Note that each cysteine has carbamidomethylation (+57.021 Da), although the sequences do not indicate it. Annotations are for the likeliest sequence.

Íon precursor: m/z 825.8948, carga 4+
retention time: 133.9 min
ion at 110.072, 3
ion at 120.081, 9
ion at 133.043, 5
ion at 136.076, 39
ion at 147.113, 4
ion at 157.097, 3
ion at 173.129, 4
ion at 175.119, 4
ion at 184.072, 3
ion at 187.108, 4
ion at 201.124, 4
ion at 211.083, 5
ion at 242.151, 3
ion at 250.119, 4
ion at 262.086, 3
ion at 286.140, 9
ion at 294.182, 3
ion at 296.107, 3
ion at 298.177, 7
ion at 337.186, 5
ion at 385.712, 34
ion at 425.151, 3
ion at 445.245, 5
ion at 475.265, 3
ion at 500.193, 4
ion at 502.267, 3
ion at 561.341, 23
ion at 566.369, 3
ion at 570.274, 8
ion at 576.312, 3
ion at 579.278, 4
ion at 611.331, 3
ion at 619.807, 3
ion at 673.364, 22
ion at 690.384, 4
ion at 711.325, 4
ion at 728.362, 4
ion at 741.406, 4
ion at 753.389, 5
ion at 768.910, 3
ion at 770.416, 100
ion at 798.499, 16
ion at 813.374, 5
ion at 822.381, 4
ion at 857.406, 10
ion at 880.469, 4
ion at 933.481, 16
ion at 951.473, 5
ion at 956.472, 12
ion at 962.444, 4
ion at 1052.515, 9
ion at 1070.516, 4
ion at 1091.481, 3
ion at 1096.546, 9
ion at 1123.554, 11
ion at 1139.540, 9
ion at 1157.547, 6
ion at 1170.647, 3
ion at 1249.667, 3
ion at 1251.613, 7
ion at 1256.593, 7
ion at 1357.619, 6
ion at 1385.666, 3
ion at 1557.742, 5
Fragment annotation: {"120.081": "immonium F", "133.043": "immonium C(cam)", "136.076": "immonium Y", "157.097": "a2", "173.129": "SI-CO internal", "175.119": "y1", "187.108": "SV internal", "201.124": "SI internal", "262.086": "TC internal", "286.140": "VEG internal", "298.177": "b3", "337.186": "y6^2", "385.712": "y7^2", "425.151": "TCY internal", "445.245": "b4", "475.265": "y4", "502.267": "b5", "576.312": "y5", "673.364": "y6", "728.362": "b7", "753.389": "y7-NH3", "770.416": "y7", "857.406": "b8", "933.481": "y8", "956.472": "b9", "1052.515": "b10-H2O", "1070.516": "b10", "1096.546": "y9", "1139.540": "b11-H2O", "1157.547": "b11", "1357.619": "y11", "1385.666": "b13", "1557.742": "y13"}
Likeliest peptide: SPIFGPEEVNSVEGNSVSITCYYPPTSVNR as its M+1 isotope
How sure: 0.85
Modifications: only the fixed ones
Calculated monoisotopic mass: 3298.5452 Da
Bonds covered: 18 of 29
Species: Homo sapiens
Observed mass: 3299.550 Da (M+1 peak)

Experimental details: Derived from Homo sapiens. The sample: material: stimulated saliva; extract: LysC and trypsin digest; method: nano-LC C18 reversed phase, Q Exactive HF, top12 DDA HCD. Digestion: trypsin. Spectra were acquired by HCD fragmentation.